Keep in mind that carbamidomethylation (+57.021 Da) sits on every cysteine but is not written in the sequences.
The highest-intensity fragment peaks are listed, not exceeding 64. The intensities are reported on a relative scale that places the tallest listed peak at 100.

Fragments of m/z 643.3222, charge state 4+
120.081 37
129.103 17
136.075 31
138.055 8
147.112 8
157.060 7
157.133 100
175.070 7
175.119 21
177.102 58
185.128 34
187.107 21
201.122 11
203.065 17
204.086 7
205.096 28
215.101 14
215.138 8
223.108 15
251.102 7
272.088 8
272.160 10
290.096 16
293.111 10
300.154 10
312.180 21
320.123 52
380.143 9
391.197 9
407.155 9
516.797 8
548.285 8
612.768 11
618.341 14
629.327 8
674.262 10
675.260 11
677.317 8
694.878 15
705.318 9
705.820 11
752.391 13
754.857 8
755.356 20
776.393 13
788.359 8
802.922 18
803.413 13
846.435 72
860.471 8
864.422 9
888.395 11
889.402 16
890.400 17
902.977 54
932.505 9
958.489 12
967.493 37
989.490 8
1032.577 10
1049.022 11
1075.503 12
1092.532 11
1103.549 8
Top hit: ALSDSYELSTDLQDKKVEMLER
Conf.: 99%
PTMs: none; Mass error: +0.6 ppm; Share of listed intensity explained: 54%; Order not fixed by the main ion series: A1-L2, L12-D14, M19-E21
Fragment matches: 136.075 -> imm(Y); 157.133 -> a2; 175.070 -> internal SD-CO; 175.119 -> y1; 185.128 -> b2; 201.122 -> internal LS; 203.065 -> internal SD; 223.108 -> internal SY-CO; 251.102 -> internal SY; 272.088 -> internal SDS-H2O; 272.160 -> b3; 290.096 -> internal SDS; 293.111 -> internal YE; 380.143 -> internal SYE; 516.797 -> y8^2; 548.285 -> y4; 629.327 -> y10-H2O^2; 677.317 -> y5; 694.878 -> y11^2; 752.391 -> y12^2; 776.393 -> y6; 802.922 -> y13^2; 803.413 -> y13^2 13C; 846.435 -> y14^2; 902.977 -> y15^2; 958.489 -> y16-H2O^2; 967.493 -> y16^2; 1032.577 -> y8; 1049.022 -> y17^2; 1092.532 -> y18^2

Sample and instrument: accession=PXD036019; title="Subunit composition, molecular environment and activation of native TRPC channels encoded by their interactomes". The study's record names Mus musculus and Rattus norvegicus. Conditions of this sample: material: brain plasma membrane-enriched fraction; genotype: TRPC1 knockout; treatment: affinity purification with anti-TRPC1 antibodies (1A+1B); extract: solubilised in ComplexioLyte CL-91. The digesting enzyme was trypsin.